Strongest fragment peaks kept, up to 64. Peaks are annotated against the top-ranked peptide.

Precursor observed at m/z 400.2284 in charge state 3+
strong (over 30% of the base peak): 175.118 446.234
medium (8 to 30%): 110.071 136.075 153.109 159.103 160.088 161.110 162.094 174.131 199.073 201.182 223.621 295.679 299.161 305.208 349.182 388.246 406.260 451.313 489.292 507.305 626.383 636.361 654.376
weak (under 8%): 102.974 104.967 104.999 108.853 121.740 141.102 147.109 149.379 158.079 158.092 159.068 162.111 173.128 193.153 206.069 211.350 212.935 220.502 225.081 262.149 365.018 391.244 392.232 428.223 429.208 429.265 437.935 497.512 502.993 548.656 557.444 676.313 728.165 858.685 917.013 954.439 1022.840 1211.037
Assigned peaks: 175.118 y1+ +R, 262.149 y2+ +S, 349.182 y3+ +S, 446.234 y4+ +P, 223.621 y4++, 406.260 b1+ +(+304.21)-T, 507.305 b2+ +T, 654.376 b3+ +F, 158.092 y1-NH3+, 428.223 y4-H2O+, 429.208 y4-NH3+, 489.292 b2-H2O+, 636.361 b3-H2O+, 626.383 a3+
Interpretation: (+304.21)-TTFVPSSR
Assignment confidence: 0.99
Mods: an iTRAQ 8-plex tag on the N-terminus
Intensity explained: 43%
Bonds covered: 7 of 7
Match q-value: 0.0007
Protein: Uncharacterized protein (PTTT1_LOCUS53804, A0A8J9U042)
Residues: 102-109
Order not shown by the fragments: none

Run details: The material is from Phaeodactylum tricornutum. Sample conditions: material: cells. Protease for the digest: trypsin. Tandem mass spectra were obtained on LTQ Orbitrap Velos.